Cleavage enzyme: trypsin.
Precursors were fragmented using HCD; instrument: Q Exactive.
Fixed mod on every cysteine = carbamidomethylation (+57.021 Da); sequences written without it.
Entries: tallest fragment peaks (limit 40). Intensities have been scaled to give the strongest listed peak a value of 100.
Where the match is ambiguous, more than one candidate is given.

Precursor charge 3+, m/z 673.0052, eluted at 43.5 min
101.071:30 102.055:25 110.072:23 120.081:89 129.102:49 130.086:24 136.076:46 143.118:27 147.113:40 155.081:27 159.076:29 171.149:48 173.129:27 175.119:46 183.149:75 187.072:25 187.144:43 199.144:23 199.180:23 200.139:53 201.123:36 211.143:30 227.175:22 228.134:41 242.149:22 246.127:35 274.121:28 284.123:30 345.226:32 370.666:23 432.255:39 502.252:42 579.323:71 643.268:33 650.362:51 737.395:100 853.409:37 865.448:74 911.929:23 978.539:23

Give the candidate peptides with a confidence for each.
1. GEPGESGSAGPLLQSAFSVAR, firm, 99%

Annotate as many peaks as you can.
m/z 175.119: y1
m/z 345.226: y3
m/z 432.255: y4
m/z 579.323: y5
m/z 650.362: y6
m/z 737.395: y7
m/z 865.448: y8
m/z 978.539: y9
m/z 187.072: b2
m/z 284.123: b3
m/z 159.076: a2
m/z 101.071: immonium Q
m/z 102.055: immonium E
m/z 120.081: immonium F

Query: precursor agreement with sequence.
Referenced to the computed m/z of 673.0044, the error is +1.3 ppm.